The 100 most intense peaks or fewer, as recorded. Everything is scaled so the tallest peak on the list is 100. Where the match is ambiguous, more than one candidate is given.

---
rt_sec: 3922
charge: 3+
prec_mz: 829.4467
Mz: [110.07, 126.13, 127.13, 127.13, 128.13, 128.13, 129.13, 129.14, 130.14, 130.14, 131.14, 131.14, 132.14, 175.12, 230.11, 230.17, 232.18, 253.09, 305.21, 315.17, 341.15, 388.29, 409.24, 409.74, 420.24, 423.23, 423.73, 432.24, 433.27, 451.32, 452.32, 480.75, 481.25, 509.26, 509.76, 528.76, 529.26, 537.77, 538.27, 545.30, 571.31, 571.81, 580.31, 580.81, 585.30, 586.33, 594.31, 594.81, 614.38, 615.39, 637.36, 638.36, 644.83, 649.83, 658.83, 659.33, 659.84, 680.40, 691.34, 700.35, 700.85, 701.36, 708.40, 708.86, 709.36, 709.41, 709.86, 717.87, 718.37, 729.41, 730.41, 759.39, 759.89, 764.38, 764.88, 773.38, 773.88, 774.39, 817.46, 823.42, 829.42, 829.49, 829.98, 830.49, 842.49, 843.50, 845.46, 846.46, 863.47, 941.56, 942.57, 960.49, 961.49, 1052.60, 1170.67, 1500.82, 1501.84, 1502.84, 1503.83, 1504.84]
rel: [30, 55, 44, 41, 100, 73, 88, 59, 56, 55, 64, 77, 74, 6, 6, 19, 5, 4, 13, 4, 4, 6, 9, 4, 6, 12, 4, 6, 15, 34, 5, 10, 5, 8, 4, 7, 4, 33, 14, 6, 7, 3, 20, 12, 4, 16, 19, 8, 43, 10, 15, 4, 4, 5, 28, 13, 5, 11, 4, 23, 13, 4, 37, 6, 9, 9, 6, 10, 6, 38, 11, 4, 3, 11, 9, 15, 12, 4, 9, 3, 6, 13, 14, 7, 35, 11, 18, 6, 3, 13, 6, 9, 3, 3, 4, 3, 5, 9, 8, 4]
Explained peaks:
* 451.32 = y1 +K(tmtpro)
* 614.38 = y2 +Y
* 729.41 = y3 +D
* 842.49 = y4 +I
* 941.56 = y5 +V
* 1170.67 = y7 +TQ
* 433.27 = b1 +(tmtpro)-Q
* 637.36 = b3 +FG
* 708.40 = b4 +A
* 845.46 = b5 +H
* 423.23 = b5++
* 960.49 = b6 +N(deam)
* 480.75 = b6++
* 509.26 = b7++ +G
* 537.77 = b8++ +G
* 594.31 = b9++ +I
* 658.83 = b10++ +E
* 709.36 = b11++ +T
* 773.38 = b12++ +Q
* 1052.60 = y6-NH3
* 528.76 = b8-H2O++
* 585.30 = b9-H2O++
* 649.83 = b10-H2O++
* 700.35 = b11-H2O++
* 764.38 = b12-H2O++
* 680.40 = a4
* 817.46 = a5
* 230.11 = TQ internal
* 253.09 = HN(deam) internal
* 110.07 = H immonium
* 305.21 = tag ion
* 126.13 = reporter
* 127.13 = reporter
* 127.13 = reporter
* 128.13 = reporter
* 128.13 = reporter
* 129.13 = reporter
* 129.14 = reporter
* 130.14 = reporter
* 130.14 = reporter
* 131.14 = reporter
* 131.14 = reporter
* 132.14 = reporter
* 423.73 = b5++ iso1
* 452.32 = y1 iso1
* 481.25 = b6++ iso1
* 509.76 = b7++ iso1
* 529.26 = b8-H2O++ iso1
* 538.27 = b8++ iso1
* 594.81 = b9++ iso1
* 615.39 = y2 iso1
* 638.36 = b3 iso1
* 659.33 = b10++ iso1
* 659.84 = b10++ iso2
* 700.85 = b11-H2O++ iso1
* 701.36 = b11-H2O++ iso2
* 709.41 = b4 iso1
* 709.86 = b11++ iso1
* 730.41 = y3 iso1
* 764.88 = b12-H2O++ iso1
* 773.88 = b12++ iso1
* 774.39 = b12++ iso2
* 843.50 = y4 iso1
* 846.46 = b5 iso1
* 942.57 = y5 iso1
* 961.49 = b6 iso1
Putative peptide: (tmtpro)-QFGAHN(deam)GGIETQVIDYK(tmtpro) (prob. 0.99)
Monoisotopic mass: 2485.3098 Da
Cleavages seen: 15 of 16
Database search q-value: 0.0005

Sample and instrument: The sample comes from Arabidopsis thaliana. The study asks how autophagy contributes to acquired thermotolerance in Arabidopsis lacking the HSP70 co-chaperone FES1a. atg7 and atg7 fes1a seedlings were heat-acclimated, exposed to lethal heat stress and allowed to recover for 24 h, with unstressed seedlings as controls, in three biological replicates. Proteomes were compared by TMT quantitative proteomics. Recorded for this sample: material: seedlings; medium: MS solid medium. Protein cleavage by trypsin. Acquisition details: instrument Q Exactive HF, fragmentation HCD.